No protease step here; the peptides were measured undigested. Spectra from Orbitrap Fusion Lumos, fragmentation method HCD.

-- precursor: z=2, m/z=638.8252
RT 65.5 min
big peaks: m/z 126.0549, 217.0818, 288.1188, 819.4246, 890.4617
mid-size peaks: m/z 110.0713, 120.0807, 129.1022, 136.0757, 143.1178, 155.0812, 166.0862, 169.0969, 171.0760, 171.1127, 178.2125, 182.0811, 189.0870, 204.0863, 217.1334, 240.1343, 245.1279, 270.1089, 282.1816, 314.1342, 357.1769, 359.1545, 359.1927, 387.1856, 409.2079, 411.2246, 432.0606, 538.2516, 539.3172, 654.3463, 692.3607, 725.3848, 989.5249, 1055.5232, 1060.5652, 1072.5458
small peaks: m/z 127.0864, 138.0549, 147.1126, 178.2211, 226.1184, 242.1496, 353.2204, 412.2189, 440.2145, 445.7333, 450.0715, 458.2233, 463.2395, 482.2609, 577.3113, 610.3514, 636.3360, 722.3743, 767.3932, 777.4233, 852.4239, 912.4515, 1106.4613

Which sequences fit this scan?
SEAVAPAIEKDF
Assignment confidence: very high
Alternatives: n/a

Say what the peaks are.
| m/z | ion |
|---|---|
| 819.4246 | y7 |
| 288.1188 | b3 |
| 217.0818 | b2 |
| 890.4617 | y8 |
| 189.0870 | a2 |
| 120.0807 | imm F |
| 387.1856 | b4 |
| 1060.5652 | y10 |
| 240.1343 | internal APA |
| 143.1178 | internal AV-28 |
| 409.2079 | y3 |
| 411.2246 | internal PAIE |
| 539.3172 | internal PAIEK |
| 538.2516 | y4 |
| 654.3463 | internal PAIEKD |
| 171.1127 | internal AV |
| 169.0969 | internal AP |
| 359.1927 | a4 |
| 282.1816 | internal PAI |
| 166.0862 | y1 |
| 989.5249 | y9 |
| 270.1089 | b3-18 |
| 458.2233 | b5 |
| 440.2145 | b5-18 |
| 445.7333 | y8(2+) |
| 353.2204 | internal APAI |
| 722.3743 | y6 |
| 242.1496 | internal AVA |

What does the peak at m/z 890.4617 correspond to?
The identity of the m/z 890.4617 peak is y8: the last 8 residues (APAIEKDF), charge 1+.

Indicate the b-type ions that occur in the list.
b2, b3, b4 and b5.

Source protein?
Large ribosomal subunit protein mL41 (MRPL41, Q8IXM3), residues 93 to 104.

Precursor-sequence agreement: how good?
Calc. m/z 638.8246, error +0.9 ppm.